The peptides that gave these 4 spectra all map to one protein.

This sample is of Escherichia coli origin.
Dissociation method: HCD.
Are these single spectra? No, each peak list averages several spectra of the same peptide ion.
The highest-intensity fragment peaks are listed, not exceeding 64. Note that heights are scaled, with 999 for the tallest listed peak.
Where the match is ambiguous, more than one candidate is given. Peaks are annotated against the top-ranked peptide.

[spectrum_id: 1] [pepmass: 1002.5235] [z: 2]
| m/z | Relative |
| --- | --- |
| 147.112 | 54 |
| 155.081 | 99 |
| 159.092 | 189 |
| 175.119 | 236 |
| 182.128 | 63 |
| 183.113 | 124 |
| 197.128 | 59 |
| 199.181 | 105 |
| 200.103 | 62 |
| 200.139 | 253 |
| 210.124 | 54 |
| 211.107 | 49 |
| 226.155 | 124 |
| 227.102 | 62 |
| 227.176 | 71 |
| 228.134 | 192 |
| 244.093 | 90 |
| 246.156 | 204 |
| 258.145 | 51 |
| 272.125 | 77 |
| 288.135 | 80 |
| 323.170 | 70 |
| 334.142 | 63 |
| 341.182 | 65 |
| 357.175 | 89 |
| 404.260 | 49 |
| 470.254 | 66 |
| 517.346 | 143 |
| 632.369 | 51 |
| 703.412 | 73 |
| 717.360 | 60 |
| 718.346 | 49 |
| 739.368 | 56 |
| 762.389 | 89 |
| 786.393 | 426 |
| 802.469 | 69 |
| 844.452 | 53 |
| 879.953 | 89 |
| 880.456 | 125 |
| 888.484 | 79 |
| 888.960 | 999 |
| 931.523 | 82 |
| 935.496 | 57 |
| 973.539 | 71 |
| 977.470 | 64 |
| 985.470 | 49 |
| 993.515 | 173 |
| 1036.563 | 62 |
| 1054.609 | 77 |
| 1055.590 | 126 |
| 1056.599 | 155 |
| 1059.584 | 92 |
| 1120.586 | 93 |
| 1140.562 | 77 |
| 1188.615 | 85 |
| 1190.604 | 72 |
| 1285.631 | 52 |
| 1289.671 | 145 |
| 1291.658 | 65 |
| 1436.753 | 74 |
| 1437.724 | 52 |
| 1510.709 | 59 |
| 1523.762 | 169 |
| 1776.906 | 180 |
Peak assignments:
y16 2+	888.960
a2	200.139
y1	175.119
b2	228.134
y16	1776.906
parent-H2O 2+	993.515
y13	1523.762
y11	1289.671
y4	517.346
y16-NH3 2+	880.456
int(PG)	155.081
y9	1059.584
y16-H2O 2+	879.953
int(QEV)	357.175
y13 2+	762.389
y10	1188.615
y8	931.523
y12	1436.753
y6	703.412
y7	802.469
int(PGVS)	341.182
int(VP)	197.128
b2-H2O	210.124
y5	632.369
y3	404.260
b2-NH3	211.107
Candidate peptides: {"QVPGVSFTEQEVADLTKR": "very strong"}

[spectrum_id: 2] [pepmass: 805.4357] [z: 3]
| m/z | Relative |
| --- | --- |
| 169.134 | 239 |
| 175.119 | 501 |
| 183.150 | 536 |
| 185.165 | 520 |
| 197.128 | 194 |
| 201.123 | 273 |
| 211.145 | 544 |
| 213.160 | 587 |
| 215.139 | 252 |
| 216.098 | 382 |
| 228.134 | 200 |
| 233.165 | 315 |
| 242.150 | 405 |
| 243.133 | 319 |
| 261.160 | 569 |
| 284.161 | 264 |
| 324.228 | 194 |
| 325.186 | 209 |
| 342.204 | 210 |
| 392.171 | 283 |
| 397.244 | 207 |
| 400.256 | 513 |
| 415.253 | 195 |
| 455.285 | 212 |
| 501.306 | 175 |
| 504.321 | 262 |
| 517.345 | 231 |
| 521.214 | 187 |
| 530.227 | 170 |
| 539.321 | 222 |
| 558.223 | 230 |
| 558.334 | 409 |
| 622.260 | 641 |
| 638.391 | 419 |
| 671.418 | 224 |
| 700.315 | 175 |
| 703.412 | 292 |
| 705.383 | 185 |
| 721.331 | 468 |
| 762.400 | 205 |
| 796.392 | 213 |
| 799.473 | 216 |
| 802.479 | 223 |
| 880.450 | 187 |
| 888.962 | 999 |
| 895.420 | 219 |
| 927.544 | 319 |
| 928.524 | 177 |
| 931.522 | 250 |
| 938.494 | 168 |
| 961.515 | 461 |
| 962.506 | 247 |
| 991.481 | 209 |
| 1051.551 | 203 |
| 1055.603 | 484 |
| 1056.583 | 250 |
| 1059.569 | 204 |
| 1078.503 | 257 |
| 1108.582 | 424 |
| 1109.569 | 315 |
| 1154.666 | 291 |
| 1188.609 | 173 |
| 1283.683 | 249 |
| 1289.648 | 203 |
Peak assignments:
y16 2+	888.962
b2	211.145
a2	183.150
y1	175.119
b6	638.391
y6	703.412
y8	931.522
y4	517.345
y7	802.479
b5	539.321
int(QVP)	325.186
y13 2+	762.400
y9	1059.569
b3	324.228
y16-NH3 2+	880.450
y10	1188.609
y17 2+	938.494
Candidate peptides: {"PLLSQVPGVSFTEQEVADLTKR": "very strong"}

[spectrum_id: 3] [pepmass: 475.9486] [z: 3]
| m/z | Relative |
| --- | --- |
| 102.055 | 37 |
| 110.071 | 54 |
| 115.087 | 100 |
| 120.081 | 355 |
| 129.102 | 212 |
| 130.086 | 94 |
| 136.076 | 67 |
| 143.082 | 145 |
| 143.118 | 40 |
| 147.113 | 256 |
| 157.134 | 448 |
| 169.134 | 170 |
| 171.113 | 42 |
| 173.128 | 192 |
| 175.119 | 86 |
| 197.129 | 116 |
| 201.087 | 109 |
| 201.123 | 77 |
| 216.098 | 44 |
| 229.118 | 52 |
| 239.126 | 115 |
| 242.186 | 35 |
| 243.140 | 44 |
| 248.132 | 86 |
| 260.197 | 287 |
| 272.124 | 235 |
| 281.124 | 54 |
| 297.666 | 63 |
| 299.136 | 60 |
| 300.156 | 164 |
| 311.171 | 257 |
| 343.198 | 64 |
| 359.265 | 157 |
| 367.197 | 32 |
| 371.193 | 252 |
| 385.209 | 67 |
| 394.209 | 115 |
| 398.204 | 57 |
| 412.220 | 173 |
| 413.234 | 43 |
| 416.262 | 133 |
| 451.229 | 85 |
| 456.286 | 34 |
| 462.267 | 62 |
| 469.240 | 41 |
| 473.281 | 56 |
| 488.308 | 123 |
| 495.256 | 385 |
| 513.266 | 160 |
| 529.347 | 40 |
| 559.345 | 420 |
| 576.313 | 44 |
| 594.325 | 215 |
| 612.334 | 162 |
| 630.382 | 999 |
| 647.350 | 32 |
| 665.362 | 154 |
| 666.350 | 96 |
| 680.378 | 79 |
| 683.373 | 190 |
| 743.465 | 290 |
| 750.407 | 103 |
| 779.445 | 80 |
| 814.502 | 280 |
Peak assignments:
y6	630.382
y5	559.345
b5-H2O	495.256
y7	743.465
y2	260.197
y8	814.502
b3	311.171
y1	147.113
int(AAEV)	371.193
int(AAE)	272.124
b6-H2O	594.325
y1-H2O	129.102
int(TV-CO)	173.128
b7	683.373
b4	412.220
a2	169.134
int(AEV)	300.156
b6	612.334
b5	513.266
y3	359.265
b7-H2O	665.362
int(AA)	143.082
y4	488.308
b2	197.129
b4-H2O	394.209
int(AE)	201.087
int(AA-CO)	115.087
b7-NH3	666.350
y1-NH3	130.086
int(TV)	201.123
int(IAAE)	385.209
int(EV)	229.118
int(NT)	216.098
int(AEVL)	413.234
int(VA)	171.113
int(VA-CO)	143.118
imm. E	102.055
y2-H2O	242.186
Candidate peptides: {"PVNTTVAIAAEVLK": "very strong"}

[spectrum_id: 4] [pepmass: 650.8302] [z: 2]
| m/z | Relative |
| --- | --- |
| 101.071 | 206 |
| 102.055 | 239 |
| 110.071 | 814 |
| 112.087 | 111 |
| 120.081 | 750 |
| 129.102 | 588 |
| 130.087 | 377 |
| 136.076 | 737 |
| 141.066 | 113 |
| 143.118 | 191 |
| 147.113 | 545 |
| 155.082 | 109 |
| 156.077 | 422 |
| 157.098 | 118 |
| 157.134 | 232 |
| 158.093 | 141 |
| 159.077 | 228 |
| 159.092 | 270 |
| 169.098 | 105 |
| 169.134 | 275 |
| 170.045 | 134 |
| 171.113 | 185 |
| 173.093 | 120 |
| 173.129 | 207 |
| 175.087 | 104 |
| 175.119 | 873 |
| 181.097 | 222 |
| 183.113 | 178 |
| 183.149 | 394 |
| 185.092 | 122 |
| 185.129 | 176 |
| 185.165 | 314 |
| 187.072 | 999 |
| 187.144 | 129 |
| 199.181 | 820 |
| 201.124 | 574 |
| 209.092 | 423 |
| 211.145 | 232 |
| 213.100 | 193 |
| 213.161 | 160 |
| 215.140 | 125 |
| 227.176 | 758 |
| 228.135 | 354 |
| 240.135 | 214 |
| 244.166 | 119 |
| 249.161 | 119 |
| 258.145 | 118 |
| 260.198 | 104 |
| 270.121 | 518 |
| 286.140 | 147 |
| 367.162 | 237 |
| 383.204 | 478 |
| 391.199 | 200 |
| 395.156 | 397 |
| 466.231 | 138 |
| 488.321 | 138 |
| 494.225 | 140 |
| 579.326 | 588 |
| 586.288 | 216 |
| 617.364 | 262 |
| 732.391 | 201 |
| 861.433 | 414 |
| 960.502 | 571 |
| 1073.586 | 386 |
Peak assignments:
imm. H	110.071
y6	579.326
y3	270.121
y4	383.204
b2	209.092
y1	156.077
b4	395.156
int(IGG)	228.135
imm. E	102.055
a4	367.162
a2	181.097
y2	213.100
int(GEV)	286.140
b5	494.225
a5	466.231
Candidate peptides: {"Q(pyro)PGEVEVPVIGGH": "very strong"}

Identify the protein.
Malate dehydrogenase (mdh, P61889).

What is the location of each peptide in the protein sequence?
PVNTTVAIAAEVLK (120-133), QPGEVEVPVIGGH (165-177), PLLSQVPGVSFTEQEVADLTKR (184-205), QVPGVSFTEQEVADLTKR (188-205).

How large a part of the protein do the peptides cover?
Together they cover 49 out of 312 residues (16%).